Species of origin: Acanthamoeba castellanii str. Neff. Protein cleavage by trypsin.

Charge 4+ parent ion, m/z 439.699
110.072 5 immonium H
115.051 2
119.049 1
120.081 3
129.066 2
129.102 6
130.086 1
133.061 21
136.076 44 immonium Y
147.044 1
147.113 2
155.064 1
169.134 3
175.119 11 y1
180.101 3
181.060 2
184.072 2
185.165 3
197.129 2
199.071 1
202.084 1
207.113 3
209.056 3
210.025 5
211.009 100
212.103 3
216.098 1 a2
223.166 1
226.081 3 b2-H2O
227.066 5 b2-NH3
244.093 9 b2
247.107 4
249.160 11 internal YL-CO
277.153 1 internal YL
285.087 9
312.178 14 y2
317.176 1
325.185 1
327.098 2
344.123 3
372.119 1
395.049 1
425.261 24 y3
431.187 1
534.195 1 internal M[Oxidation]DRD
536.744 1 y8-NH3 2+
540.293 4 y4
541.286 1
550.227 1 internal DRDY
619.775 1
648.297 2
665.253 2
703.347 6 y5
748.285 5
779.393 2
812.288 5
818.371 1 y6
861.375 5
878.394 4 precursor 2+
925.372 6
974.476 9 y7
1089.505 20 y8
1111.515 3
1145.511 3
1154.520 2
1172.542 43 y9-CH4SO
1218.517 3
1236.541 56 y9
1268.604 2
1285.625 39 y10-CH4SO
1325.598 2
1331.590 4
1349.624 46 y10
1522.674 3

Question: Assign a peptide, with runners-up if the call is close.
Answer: DQYLM[Oxidation]DRDYDLHR (99%)

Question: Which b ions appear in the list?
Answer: b2.

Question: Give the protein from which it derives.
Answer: Hsp20/alpha crystallin superfamily protein (ACA1_209250, L8GZP5), residues 35 to 47.